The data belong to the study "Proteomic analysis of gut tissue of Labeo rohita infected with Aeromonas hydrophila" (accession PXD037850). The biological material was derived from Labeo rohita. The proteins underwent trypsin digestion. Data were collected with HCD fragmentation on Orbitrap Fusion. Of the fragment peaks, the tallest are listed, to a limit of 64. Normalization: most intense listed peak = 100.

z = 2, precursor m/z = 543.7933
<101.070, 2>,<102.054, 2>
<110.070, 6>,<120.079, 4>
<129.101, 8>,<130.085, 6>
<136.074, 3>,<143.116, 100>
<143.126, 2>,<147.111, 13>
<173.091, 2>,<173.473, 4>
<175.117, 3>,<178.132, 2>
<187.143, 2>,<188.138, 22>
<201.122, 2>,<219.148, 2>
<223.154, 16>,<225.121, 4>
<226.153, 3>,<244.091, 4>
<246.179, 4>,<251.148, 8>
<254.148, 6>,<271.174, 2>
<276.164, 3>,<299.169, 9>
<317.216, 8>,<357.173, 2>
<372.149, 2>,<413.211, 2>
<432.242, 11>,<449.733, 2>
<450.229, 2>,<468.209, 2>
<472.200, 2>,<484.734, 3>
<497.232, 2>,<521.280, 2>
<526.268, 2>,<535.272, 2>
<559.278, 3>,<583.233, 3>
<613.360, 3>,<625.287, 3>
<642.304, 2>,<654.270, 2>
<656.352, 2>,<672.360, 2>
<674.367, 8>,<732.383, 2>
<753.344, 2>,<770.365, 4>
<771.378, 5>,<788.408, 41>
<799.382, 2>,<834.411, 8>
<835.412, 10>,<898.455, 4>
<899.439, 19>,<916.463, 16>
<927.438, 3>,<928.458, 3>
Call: (+57.02)-LQNEIDAVK
Probability correct: 85%
Other contenders: something else, probability 15%
Formula: C46H79N13O17
Calculated mass: 1085.5717 Da
Precursor error: +0.3 ppm
Cleavages seen: 7 of 8
Precursor neutral mass: 1085.572 Da
Peak identities:
Imm-Q	101.070
Imm-E	102.054
y1-H2O	129.101
y1-NH3	130.085
a1	143.116
y1	147.111
internal-NE	244.091
y2	246.179
a2	271.174
b2	299.169
y3	317.216
internal-NEI	357.173
internal-QNE	372.149
b3	413.211
y4	432.242
y8-H2O 2+	449.733
internal-NEID	472.200
p-NH3 2+	535.272
y6-H2O	656.352
y6	674.367
b6	770.365
y7-NH3	771.378
y7	788.408
y8-H2O	898.455
y8-NH3	899.439
y8	916.463